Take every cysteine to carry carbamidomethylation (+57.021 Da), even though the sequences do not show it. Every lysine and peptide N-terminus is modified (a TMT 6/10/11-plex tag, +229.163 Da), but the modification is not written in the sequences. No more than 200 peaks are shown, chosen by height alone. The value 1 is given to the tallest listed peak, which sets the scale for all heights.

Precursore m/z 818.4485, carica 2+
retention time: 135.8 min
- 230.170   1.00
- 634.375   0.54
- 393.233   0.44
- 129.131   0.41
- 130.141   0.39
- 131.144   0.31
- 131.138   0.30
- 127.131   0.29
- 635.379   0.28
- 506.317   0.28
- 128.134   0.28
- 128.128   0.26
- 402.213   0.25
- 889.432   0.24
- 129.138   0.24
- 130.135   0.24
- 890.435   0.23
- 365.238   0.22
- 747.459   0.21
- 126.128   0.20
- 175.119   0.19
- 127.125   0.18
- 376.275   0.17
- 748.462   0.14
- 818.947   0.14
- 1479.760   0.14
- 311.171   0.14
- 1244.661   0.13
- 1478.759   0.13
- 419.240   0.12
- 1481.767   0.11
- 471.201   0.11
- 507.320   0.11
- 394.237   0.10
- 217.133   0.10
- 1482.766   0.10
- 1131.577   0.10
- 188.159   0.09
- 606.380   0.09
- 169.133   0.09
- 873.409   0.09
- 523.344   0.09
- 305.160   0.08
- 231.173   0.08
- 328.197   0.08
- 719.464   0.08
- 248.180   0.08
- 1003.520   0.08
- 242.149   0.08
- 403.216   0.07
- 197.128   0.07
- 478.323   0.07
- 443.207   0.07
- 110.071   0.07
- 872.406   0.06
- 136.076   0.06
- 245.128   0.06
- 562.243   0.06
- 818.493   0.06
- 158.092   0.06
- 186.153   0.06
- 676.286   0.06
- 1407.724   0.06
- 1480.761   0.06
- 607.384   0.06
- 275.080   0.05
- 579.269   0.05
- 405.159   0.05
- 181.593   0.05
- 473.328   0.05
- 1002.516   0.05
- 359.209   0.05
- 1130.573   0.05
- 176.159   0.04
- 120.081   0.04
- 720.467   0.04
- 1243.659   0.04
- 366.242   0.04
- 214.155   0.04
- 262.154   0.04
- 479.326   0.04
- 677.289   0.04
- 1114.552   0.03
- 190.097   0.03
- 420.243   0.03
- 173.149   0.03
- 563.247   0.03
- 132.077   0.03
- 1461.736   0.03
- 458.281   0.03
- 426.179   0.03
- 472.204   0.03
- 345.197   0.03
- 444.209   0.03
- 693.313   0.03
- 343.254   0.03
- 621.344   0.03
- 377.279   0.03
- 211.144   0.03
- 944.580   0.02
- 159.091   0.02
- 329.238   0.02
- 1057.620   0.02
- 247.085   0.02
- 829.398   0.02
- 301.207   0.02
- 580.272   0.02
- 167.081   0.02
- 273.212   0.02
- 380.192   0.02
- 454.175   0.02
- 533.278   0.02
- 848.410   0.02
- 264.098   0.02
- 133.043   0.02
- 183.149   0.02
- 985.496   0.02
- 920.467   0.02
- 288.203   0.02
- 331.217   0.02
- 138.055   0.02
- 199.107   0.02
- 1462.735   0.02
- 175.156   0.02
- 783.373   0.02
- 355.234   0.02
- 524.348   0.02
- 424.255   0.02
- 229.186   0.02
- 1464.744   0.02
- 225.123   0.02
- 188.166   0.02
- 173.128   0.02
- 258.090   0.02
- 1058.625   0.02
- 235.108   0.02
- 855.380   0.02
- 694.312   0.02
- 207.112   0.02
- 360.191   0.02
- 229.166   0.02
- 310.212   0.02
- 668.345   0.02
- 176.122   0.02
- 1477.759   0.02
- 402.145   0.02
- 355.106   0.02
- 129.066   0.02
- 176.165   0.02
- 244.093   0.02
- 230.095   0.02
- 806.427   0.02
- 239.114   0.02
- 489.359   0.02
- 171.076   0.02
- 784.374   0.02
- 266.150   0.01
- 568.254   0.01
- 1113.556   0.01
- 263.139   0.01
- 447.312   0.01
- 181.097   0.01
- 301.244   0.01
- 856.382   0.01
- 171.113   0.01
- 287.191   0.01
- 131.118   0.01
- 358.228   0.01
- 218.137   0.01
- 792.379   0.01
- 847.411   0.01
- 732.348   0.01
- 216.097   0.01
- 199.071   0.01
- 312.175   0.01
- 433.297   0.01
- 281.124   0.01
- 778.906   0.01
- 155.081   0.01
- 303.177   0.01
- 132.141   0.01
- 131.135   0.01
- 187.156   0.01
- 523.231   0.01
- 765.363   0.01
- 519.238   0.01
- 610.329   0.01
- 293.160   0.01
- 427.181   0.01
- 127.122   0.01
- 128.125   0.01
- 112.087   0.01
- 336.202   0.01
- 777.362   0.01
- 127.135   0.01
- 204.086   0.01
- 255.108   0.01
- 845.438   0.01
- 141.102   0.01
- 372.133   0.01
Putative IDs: {"YLQIPVNCPFR": "99%"}
Monoisotopic mass: 1634.8806 Da
Precursor mass error: +1.1 ppm
Intensity explained: 73%
Neutral mass: 1634.882 Da
Termini: one end was not made by the enzyme
Order not shown by the fragments: P9-F10
Annotated peaks: y1+ 175.119; y3+ 419.240; y4+ 579.269; y5+ 693.313; y6+ 792.379; y7+ 889.432; y8+ 1002.516; y9+ 1130.573; y10+ 1243.659; b1+ 393.233; b2+ 506.317; b3+ 634.375; b4+ 747.459; b7+ 1057.620; y1-NH3+ 158.092; y2-NH3+ 305.160; y3-NH3+ 402.213; y4-NH3+ 562.243; y5-NH3+ 676.286; y7-NH3+ 872.406; y8-NH3+ 985.496; y9-NH3+ 1113.556; a1+ 365.238; a2+ 478.323; a3+ 606.380; a4+ 719.464; internal-PV-CO 169.133; internal-IP-CO 183.149; internal-PV 197.128; internal-IP 211.144; internal-LQ-CO 214.155; internal-PF-CO 217.133; internal-CP-CO 230.095; internal-LQ 242.149; internal-PF 245.128; internal-NC-CO 247.085; internal-CP 258.090; internal-NC 275.080; internal-IPV 310.212; internal-PVN 311.171; internal-LQI 355.234; internal-NCP 372.133; internal-CPF 405.159; internal-IPVN 424.255; internal-PVNC 471.201; internal-PVNCP 568.254; imm(R-NH3) 112.087; imm(F) 120.081; imm(C(cam)) 133.043; imm(Y) 136.076; whole tag 230.170; reporter ion 126.128; reporter ion 127.122; reporter ion 127.125; reporter ion 127.131; reporter ion 127.135; reporter ion 128.125; reporter ion 128.128; reporter ion 128.134; reporter ion 129.131; reporter ion 129.138; reporter ion 130.135; reporter ion 130.141; reporter ion 131.135; reporter ion 131.138; reporter ion 131.144; reporter ion M+1 132.141; y1+ M+1 176.122; internal-PF-CO M+1 218.137; whole tag M+1 231.173; internal-PVN M+1 312.175; a1+ M+1 366.242; b1+ M+1 394.237; y3-NH3+ M+1 403.216; y3+ M+1 420.243; internal-PVNC M+1 472.204; a2+ M+1 479.326; b2+ M+1 507.320; y4-NH3+ M+1 563.247; y4+ M+1 580.272; a3+ M+1 607.384; b3+ M+1 635.379; y5-NH3+ M+1 677.289; y5+ M+1 694.312; a4+ M+1 720.467; b4+ M+1 748.462; y7+ M+1 890.435; b7+ M+1 1058.625

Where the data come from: The sample material stems from Sus scrofa domesticus. Experimental condition: material: lung tissue; tmt mix: control and hydrogen sulfide inhalation lung samples; fraction: fraction 4. Protein cleavage by trypsin. The instrument was Orbitrap Fusion Lumos, and the fragmentation method was HCD.